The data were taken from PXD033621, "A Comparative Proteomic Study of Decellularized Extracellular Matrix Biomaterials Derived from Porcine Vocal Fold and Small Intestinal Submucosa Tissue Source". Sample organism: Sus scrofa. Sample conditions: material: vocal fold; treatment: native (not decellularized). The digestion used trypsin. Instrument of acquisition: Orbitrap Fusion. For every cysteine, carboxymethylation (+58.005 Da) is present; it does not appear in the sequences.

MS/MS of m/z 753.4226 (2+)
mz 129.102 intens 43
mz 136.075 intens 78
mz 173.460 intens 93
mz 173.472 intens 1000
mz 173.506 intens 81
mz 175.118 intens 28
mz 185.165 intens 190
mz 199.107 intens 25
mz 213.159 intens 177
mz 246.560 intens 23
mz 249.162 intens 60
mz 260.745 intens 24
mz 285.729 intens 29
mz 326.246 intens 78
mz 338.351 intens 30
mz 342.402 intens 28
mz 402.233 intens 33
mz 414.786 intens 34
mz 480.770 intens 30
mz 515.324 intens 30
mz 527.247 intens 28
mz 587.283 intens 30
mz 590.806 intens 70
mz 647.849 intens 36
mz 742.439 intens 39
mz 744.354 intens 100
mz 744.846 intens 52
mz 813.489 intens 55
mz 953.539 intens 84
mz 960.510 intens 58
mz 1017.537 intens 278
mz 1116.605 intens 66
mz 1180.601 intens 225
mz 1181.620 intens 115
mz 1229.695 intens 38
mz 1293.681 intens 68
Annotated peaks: 402.233 y4, 515.324 y5 +L, 742.439 y7 +NL, 813.489 y8 +A, 960.510 y9 +M[+15.9949], 480.770 y9^2, 1017.537 y10 +G, 1180.601 y11 +Y, 590.806 y11^2, 1293.681 y12 +I, 213.159 b2 +VI, 326.246 b3 +I, 129.102 y1-H2O, 953.539 y10-CH4SO, 1116.605 y11-CH4SO, 185.165 a2, 136.075 immonium Y
Sequence: VIIYGM[+15.9949]ANLLTGPK
Estimated confidence: confident, 99%
Formula: C69H116N16O19S
Theoretical neutral mass: 1504.8323 Da
Intensity explained: 46%
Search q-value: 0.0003
Measured neutral mass: 1504.831 Da